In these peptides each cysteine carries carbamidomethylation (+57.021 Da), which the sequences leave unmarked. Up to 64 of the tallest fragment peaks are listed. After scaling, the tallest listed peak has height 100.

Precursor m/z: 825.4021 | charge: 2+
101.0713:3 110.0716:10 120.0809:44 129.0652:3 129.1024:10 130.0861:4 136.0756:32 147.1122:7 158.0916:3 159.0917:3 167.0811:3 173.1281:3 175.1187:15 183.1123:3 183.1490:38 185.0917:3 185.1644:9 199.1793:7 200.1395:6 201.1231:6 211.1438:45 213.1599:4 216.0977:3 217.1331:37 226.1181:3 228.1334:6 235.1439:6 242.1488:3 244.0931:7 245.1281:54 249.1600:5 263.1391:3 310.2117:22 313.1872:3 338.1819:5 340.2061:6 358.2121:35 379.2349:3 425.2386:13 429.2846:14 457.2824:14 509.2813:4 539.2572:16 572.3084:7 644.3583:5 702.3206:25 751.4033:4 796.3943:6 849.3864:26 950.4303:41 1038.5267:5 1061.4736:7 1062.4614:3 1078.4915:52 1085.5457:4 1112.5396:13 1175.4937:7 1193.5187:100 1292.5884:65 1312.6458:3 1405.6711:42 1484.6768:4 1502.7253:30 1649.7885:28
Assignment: FPLVDQTFYSNYR
How sure: 0.99
Chemical formula: C78H108N18O22 | Theoretical neutral mass: 1648.7886 Da | Mass error: +0.7 ppm | Explained intensity: 83% | Backbone bonds with an ion: 11 of 12 | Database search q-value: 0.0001 | Protein: Synapsin-1 (syn2b, A0A0R4IJU5) | Order taken from the database: S10-N11
Annotation: 1193.5187 -> y9; 1292.5884 -> y10; 245.1281 -> b2; 1078.4915 -> y8; 211.1438 -> internal PL; 120.0809 -> imm. F; 1405.6711 -> y11; 950.4303 -> y7; 183.1490 -> internal PL-CO; 217.1331 -> a2; 358.2121 -> b3; 136.0756 -> imm. Y; 1502.7253 -> y12; 1649.7885 -> parent; 849.3864 -> y6; 702.3206 -> y5; 310.2117 -> internal PLV; 539.2572 -> y4; 175.1187 -> y1; 429.2846 -> a4; 457.2824 -> b4; 425.2386 -> internal PLVD; 185.1644 -> internal LV-CO; 244.0931 -> internal DQ; 572.3084 -> b5; 1061.4736 -> y8-NH3; 338.1819 -> y2; 213.1599 -> internal LV; 101.0713 -> imm. Q; 216.0977 -> internal DQ-CO; 158.0916 -> y1-NH3

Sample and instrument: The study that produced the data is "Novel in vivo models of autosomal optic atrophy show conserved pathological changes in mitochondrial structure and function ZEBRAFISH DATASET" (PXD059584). Biological source: Danio rerio. Sample details: material: larval heads. Digestion: trypsin. Analysis was carried out on Q Exactive. Fragment peaks have been charge-reduced to 1+ wherever their charge could be determined.